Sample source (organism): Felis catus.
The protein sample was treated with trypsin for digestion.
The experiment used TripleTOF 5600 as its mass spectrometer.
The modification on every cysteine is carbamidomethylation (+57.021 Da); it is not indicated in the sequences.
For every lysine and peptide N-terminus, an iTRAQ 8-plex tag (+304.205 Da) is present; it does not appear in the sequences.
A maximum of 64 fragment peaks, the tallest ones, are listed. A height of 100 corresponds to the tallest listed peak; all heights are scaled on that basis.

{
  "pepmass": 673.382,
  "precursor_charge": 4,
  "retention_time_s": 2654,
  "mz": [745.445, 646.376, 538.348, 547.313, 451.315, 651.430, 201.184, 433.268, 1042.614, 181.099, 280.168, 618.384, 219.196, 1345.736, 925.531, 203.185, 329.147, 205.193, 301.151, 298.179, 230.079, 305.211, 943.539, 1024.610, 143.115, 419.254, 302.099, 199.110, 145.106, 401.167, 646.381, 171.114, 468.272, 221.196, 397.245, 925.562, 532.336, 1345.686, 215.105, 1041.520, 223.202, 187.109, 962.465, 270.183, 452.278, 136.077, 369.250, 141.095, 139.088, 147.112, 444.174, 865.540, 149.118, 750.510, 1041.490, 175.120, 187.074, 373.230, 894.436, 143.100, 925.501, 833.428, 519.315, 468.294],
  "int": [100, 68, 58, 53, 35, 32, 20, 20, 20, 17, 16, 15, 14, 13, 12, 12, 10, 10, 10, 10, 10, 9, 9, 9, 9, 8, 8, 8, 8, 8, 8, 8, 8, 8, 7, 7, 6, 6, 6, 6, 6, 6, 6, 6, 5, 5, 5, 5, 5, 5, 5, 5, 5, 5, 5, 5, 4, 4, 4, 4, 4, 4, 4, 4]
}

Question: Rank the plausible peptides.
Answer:
1. QNVVPTVVAVGGDVDADVLSK	high, 99%

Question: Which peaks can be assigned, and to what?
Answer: y1 (451.315); y2 (538.348); y3 (651.430); y4 (750.510); b1 (433.268); b2 (547.313); b3 (646.381); b4 (745.445); b6 (943.539); b7 (1042.614); b6-H2O (925.531); b7-H2O (1024.610); a2 (519.315); a3 (618.384); int VVAV (369.250); int VVPT (397.245); int DVDA (401.167); whole tag (305.211)

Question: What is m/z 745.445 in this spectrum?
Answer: The signal at m/z 745.445 is annotated b4: the first 4 residues (QNVV), charge 1+.

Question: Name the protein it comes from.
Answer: VWFA domain-containing protein (COL6A2, A0ABI8AFK9), residues 958 to 978.

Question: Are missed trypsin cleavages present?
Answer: There are none.

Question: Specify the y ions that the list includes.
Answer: y1, y2, y3 and y4.